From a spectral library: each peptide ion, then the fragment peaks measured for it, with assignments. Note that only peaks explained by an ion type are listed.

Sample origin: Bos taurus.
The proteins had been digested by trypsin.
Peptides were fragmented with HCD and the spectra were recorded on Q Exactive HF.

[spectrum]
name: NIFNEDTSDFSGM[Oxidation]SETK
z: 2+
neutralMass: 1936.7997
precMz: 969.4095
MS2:
120.0809  17 (F immonium),
129.1007  7 (y1-H2O),
147.1110  10 (y1),
200.1392  100 (a2),
228.1339  42 (b2),
244.0923  7 (internal NE),
248.1614  9 (y2),
262.1175  13 (internal FN),
375.2032  14 (b3),
391.1587  7 (internal FNE),
451.1777  7 (internal TSDF),
464.2311  10 (y4),
506.1832  7 (internal FNED),
604.2897  6 (y6-CH4SO),
618.2889  6 (b5),
668.2880  13 (y6),
691.3228  10 (y7-CH4SO),
755.3225  20 (y7),
838.3934  7 (y8-CH4SO),
902.3843  19 (y8),
953.4131  8 (y9-CH4SO),
1017.4136  12 (y9),
1104.4525  16 (y10),
1141.4902  10 (y11-CH4SO),
1205.4999  15 (y11),
1256.5332  18 (y12-CH4SO),
1320.5223  17 (y12),
1385.5648  9 (y13-CH4SO),
1431.5490  5 (y13-H2O),
1449.5684  10 (y13),
1499.6136  13 (y14-CH4SO),
1546.6005  5 (y14-NH3),
1563.6045  16 (y14),
1710.6656  12 (y15)
Chance of being right: 99%

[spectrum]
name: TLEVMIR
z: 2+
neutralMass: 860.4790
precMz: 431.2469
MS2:
158.0923  8 (y1-NH3),
175.1187  64 (y1),
187.1439  100 (a2),
197.1287  17 (b2-H2O),
215.1382  32 (b2),
271.1774  13 (y2-NH3),
288.2021  11 (y2),
419.2451  10 (y3),
518.3102  26 (y4),
647.3512  75 (y5)
Chance of being right: 99%

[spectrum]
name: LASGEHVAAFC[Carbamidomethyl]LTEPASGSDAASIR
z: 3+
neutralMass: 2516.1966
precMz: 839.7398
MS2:
110.0710  12 (H immonium),
120.0810  11 (F immonium),
133.0416  9 (C(cam) immonium),
158.0918  7 (y1-NH3),
169.0973  12 (internal PA),
175.1187  21 (y1),
185.1278  9 (b2),
246.1282  9 (internal C[Carbamidomethyl]L-CO),
274.1212  8 (internal C[Carbamidomethyl]L),
507.2607  12 (y11-H2O 2+),
516.2579  24 (y11 2+),
517.3115  13 (y5),
595.2777  8 (b6),
694.3445  10 (b7),
765.3922  12 (b8),
776.3874  20 (y8),
836.4239  14 (b9),
863.4159  23 (y9),
934.4539  16 (y10),
983.4881  25 (b10),
1031.5090  100 (y11),
1143.5173  17 (b11),
1160.5502  10 (y12),
1256.6105  7 (b12),
1261.5919  9 (y13),
1486.7035  8 (b14)
Chance of being right: 99%

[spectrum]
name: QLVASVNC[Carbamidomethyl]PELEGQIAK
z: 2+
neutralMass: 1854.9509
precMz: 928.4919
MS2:
129.1012  30 (y1-H2O),
147.1118  48 (y1),
214.1553  81 (a2),
218.1515  23 (y2),
224.1411  31 (b2-H2O),
242.1490  89 (b2),
324.1924  51 (b3-NH3),
331.2305  18 (y3),
341.2198  51 (b3),
516.3143  53 (y5),
654.3040  24 (internal PELEGQ),
741.4230  19 (y7-NH3),
758.4385  23 (y7),
919.9747  18 (precursor-NH3 2+),
984.5366  100 (y9),
1144.5555  28 (y10),
1258.6091  87 (y11),
1357.6532  29 (y12),
1444.7126  43 (y13),
1515.7568  44 (y14),
1614.8020  18 (y15)
Chance of being right: 90%